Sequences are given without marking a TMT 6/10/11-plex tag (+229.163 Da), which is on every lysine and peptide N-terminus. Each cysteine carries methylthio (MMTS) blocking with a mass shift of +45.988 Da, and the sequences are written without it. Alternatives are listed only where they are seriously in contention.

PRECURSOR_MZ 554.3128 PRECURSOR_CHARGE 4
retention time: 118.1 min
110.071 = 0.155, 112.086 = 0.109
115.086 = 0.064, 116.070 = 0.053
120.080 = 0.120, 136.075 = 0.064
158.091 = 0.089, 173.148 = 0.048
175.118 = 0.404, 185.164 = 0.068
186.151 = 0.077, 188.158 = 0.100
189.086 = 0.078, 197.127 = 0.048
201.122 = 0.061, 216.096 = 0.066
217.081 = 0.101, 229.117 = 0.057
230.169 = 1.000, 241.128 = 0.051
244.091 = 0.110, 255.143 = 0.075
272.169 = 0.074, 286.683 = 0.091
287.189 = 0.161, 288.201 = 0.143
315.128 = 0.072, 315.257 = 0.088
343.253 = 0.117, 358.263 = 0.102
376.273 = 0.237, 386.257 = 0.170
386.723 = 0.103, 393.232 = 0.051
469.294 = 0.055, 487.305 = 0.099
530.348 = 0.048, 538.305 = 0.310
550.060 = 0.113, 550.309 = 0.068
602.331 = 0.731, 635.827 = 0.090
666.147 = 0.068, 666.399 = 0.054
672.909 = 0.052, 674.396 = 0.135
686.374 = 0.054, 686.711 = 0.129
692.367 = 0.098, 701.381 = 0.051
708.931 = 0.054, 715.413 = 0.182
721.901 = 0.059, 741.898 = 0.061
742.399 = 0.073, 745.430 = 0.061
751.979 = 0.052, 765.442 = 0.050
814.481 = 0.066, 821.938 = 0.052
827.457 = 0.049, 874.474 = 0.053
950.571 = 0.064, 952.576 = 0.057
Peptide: GVTDIVITREEAEQIRR
Est. probability: 99%
Elemental formula: C91[13C]4H165N28[15N]O31
Precursor mass error: -5.0 ppm
Intensity explained: 61%
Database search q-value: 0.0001
Neutral mass: 2213.222 Da
Residues whose order the peaks leave open: I7-E11, A12-E13, Q14-R16
Peak assignments:
y1	175.118
y4²⁺	286.683
y6²⁺	386.723
y13³⁺	538.305
b1	287.189
b2	386.257
b3	487.305
b4	602.331
b5	715.413
b6	814.481
b11²⁺	721.901
b13²⁺	821.938
y1-NH3	158.091
y10-NH3²⁺	635.827
y11-NH3²⁺	692.367
y12-NH3²⁺	741.898
b3-H2O	469.294
a2	358.263
prec-NH3⁴⁺	550.060
int(TD-CO)	189.086
int(VT)	201.122
int(TD)	217.081
int(DI)	229.117
R-NH3 immonium	112.086
cleaved tag	230.169
prec-NH3⁴⁺ 13C	550.309
y12-NH3²⁺ 13C	742.399

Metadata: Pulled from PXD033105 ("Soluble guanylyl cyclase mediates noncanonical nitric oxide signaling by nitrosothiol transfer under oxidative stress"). Organisms in this study: Mus musculus and Rattus norvegicus. Proteins digested with trypsin, TMT 10-plex labelled, pooled, high-pH RP fractionated; biotinylated (formerly S-nitrosated) peptides enriched by avidin affinity; nano-LC C18 on Orbitrap, data-dependent CID MS/MS. The proteins were cleaved with trypsin. The experiment used Q Exactive HF as its mass spectrometer.